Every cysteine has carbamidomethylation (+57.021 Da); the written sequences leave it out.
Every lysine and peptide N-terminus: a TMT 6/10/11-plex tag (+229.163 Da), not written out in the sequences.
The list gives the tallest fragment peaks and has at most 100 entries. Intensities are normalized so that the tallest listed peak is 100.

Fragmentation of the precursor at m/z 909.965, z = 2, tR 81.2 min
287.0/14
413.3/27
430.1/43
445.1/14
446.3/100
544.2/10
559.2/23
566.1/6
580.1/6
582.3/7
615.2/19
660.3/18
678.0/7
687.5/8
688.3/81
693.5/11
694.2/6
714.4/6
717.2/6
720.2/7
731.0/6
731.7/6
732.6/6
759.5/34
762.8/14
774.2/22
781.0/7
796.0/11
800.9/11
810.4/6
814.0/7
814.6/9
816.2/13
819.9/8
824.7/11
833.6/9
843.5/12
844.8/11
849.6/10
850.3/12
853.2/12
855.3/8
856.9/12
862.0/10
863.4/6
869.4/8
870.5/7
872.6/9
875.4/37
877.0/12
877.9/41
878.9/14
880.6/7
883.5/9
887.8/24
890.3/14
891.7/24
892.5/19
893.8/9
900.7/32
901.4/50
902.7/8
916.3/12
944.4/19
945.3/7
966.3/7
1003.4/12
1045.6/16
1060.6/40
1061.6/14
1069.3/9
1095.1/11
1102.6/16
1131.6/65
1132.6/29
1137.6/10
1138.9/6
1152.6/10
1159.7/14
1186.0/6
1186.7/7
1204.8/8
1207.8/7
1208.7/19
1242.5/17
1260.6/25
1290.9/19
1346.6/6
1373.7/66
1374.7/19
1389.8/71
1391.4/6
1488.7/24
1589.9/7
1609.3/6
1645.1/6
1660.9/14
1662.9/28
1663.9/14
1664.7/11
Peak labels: y4-NH3 at 413.3, y4 at 430.1, b2 at 446.3, b3 at 559.2, y6 at 660.3, y14²⁺ at 687.5, b4 at 688.3, y7 at 717.2, b5 at 759.5, y8 at 774.2, y9 at 875.4, prec-H2O²⁺ at 901.4, b7 at 944.4, b7 isotope at 945.3, y10 at 1003.4, b8 at 1045.6, y11 at 1060.6, y11 isotope at 1061.6, b9 at 1102.6, y12 at 1131.6, y12 isotope at 1132.6, b10 at 1159.7, y13 at 1260.6, y14 at 1373.7, y14 isotope at 1374.7, b12 at 1389.8, y15 at 1488.7
Ranked matches: {"TDLEAGQTGGMVPSAR": 0.99}
Mods: only the fixed ones
Formula: C72[13C]4H128N21[15N]O27S
Theoretical neutral mass: 1817.9145 Da
Explained intensity: 52%
Bonds covered: 11 of 15
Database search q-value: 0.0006
Protein: Ribonuclease CAF1 (PAPYR_4127, A0ABQ8UKJ9)
Residues: 143-158

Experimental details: Sample origin: Paratrimastix pyriformis. The sample: material: cells; tmt channels: differential centrifugation subcellular fractions (LOPIT). The protease used was trypsin. Spectra were recorded on Orbitrap Fusion using CID fragmentation. The fragment scans are low resolution (about ±0.5 m/z).